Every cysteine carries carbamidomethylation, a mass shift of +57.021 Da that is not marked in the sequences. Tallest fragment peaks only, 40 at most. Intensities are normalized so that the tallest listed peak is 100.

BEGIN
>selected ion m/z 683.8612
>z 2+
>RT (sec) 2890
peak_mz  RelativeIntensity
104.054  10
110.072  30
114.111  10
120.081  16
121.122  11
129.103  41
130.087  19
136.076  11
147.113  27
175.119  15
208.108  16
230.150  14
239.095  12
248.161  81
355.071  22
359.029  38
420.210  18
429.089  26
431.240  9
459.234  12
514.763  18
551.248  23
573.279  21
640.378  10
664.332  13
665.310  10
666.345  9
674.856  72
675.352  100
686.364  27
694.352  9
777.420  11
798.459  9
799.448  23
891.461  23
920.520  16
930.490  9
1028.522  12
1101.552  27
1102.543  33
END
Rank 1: QPIHNLLMGDTK (prob. 0.99)
Modified residues: none
Error: +0.3 ppm
Explained intensity: 75%
Backbone bonds with an ion: 8 of 11
Taxon: Homo sapiens
Neutral mass: 1365.708 Da
Residues the ladder does not order: Q1-I3, G9-D10
Fragment annotation: 104.05 -> Imm-M, 110.07 -> Imm-H, 129.10 -> y1-H2O, 130.09 -> y1-NH3, 147.11 -> y1, 208.11 -> b2-H2O, 230.15 -> y2-H2O, 248.16 -> y2, 420.21 -> y4, 459.23 -> b4-NH3, 514.76 -> y9++, 551.25 -> y5, 573.28 -> b5-NH3, 664.33 -> y6, 674.86 -> p-H2O++, 675.35 -> p-NH3++, 686.36 -> b6-NH3, 777.42 -> y7, 798.46 -> b7-H2O, 799.45 -> b7-NH3, 891.46 -> y8, 930.49 -> b8-NH3, 1028.52 -> y9, 1101.55 -> b10-H2O, 1102.54 -> b10-NH3

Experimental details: The sample was obtained from Homo sapiens. Sample details: material: kidney tissue; method: LC-MS/MS, Q Exactive HF. MS/MS fragmentation: HCD.